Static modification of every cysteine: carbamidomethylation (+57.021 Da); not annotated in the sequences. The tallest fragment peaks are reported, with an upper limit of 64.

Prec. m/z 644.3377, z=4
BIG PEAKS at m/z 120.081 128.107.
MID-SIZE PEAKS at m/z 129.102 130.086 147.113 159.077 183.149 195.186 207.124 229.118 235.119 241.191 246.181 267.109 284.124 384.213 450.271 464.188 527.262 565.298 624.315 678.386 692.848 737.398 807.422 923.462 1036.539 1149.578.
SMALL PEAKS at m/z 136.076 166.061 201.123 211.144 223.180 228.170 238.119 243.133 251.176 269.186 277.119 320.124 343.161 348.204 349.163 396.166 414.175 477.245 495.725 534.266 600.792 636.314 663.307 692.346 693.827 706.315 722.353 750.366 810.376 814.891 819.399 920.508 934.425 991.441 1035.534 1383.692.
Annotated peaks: 120.081: imm(F) | 128.107: a1+ | 129.102: y1-H2O+ | 130.086: y1-NH3+ | 147.113: y1+ | 183.149: internal PL-CO | 201.123: internal LD-CO | 207.124: internal PH-CO | 211.144: internal PL | 228.170: y2-H2O+ | 229.118: internal LD | 235.119: internal PH | 241.191: a2+ | 243.133: internal LE | 246.181: y2+ | 251.176: b2-H2O+ | 267.109: internal HE | 269.186: b2+ | 277.119: internal EF | 284.124: internal DAP | 320.124: internal DGF | 343.161: internal NDL | 348.204: internal PLH | 349.163: internal PHN | 384.213: b3+ | 396.166: internal HEF-H2O | 414.175: internal HEF | 450.271: y4+ | 464.188: internal PHND | 477.245: internal PLHE | 527.262: internal LHEF | 565.298: y5+ | 624.315: internal PLHEF | 678.386: y6+ | 692.346: y12++ | 692.848: y12++ M+1 | 706.315: internal PHNDLE | 737.398: internal PLHEFL | 807.422: y7+ | 819.399: b14-NH3++ | 920.508: y8+ | 1035.534: y9+ | 1149.578: y10+ | 1383.692: y12+
Possible sequences:
1. [+42.0106]-LLDAPLHEFLPHNDLELDGFVK - 90%
PTMs: acetylation on the N-terminus
Elemental formula: C120H180N28O35
Explained intensity: 83%
Bond coverage: 12 of 21
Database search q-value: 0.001
From protein: Pyruvate, phosphate dikinase (TDE_0844, Q73PF5)
Species: Treponema denticola
Neutral mass: 2573.322 Da
Stretches of unproven order: L1-L2, A4-L10, P11-H12, G19-F20

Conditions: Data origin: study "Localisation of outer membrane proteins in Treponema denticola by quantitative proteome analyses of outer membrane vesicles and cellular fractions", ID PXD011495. Sample from Treponema denticola ATCC 35405. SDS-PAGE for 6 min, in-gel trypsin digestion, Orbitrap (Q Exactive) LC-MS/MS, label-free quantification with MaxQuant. Digested with trypsin. Data acquired on Q Exactive.